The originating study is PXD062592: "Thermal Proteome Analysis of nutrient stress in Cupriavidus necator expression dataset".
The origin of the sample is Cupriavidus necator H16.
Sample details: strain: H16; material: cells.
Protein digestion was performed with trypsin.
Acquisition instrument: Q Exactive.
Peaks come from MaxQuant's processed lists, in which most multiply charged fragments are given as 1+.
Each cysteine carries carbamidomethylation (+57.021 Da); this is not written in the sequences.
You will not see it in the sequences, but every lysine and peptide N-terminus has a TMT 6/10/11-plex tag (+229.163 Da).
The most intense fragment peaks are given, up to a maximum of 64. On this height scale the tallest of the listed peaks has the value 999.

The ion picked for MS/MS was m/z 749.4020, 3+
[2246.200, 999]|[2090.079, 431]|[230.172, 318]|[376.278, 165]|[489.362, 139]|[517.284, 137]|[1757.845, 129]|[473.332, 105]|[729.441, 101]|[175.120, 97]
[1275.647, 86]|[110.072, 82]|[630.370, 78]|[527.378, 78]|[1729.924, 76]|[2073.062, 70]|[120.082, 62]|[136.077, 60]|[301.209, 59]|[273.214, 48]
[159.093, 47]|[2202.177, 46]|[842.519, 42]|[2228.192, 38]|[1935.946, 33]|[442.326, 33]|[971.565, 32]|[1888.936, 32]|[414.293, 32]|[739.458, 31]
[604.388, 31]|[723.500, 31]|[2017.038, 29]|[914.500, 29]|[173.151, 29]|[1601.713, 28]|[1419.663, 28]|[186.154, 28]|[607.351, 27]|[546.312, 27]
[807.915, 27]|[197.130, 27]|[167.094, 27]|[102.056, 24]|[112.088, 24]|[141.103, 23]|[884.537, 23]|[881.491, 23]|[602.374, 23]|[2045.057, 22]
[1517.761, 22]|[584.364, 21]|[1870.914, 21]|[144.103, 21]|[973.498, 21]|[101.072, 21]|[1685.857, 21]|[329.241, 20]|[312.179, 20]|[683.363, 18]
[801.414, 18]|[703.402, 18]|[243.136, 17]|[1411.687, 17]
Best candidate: ATDIVIEAATENYDLK and a sodium ion in place of a proton (+21.982 Da), position not fixed by the fragments
Confidence in the match: 0.90
Source protein: 3-Hydroxyacyl-CoA dehydrogenase (paaH1, Q0KEY8)
Position in protein: 82-97
Species: Cupriavidus necator
Interpreted peaks: [(376.278, "y1 +K"), (489.362, "y2 +L"), (604.388, "y3 +D"), (881.491, "y5 +NY"), (1275.647, "y9"), (1517.761, "y11 +IE"), (1729.924, "y13 +IV"), (973.498, "y15^2 +TD"), (301.209, "b1 +A"), (517.284, "b3 +TD"), (630.370, "b4 +I"), (729.441, "b5 +V"), (842.519, "b6 +I"), (971.565, "b7 +E"), (1757.845, "b14"), (1870.914, "b15 +L"), (273.214, "a1"), (602.374, "a4"), (2246.200, "p"), (102.056, "imm E"), (136.077, "imm Y"), (230.172, "tag ion")]